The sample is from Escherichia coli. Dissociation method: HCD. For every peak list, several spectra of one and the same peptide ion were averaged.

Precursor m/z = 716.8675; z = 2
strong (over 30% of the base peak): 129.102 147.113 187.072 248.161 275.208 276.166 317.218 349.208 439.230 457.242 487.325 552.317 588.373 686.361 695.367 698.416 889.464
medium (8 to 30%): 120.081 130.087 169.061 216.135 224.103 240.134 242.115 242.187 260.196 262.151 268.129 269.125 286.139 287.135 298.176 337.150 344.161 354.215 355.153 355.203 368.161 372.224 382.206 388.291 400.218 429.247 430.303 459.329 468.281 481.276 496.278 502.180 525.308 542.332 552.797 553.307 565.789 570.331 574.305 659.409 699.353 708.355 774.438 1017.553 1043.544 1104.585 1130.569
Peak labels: 129.10 [y1-18], 889.46 [y8], 147.11 [y1], 588.37 [y5], 187.07 [b2], 275.21 [y2], 1130.57 [y10-17], 659.41 [y6], 459.33 [y4], 130.09 [y1-17], 565.79 [y10-17^2], 774.44 [y7], 287.14 [GVS[Carbamyl] internal], 269.13 [GVS[Carbamyl]-18 internal], 169.06 [b2-18], 268.13 [b3-18], 388.29 [y3], 708.36 [p-17^2], 286.14 [b3], 1017.55 [y9], 574.31 [y10^2]
ID: EGVS[Carbamyl]KDDAEALKK (confident, 99%)
Mods: carbamylation on S4; Bonds covered: 11 of 12; Protein: Large ribosomal subunit protein bL12 (rplL, P0A7K2); Location: 97-109; Species: Escherichia coli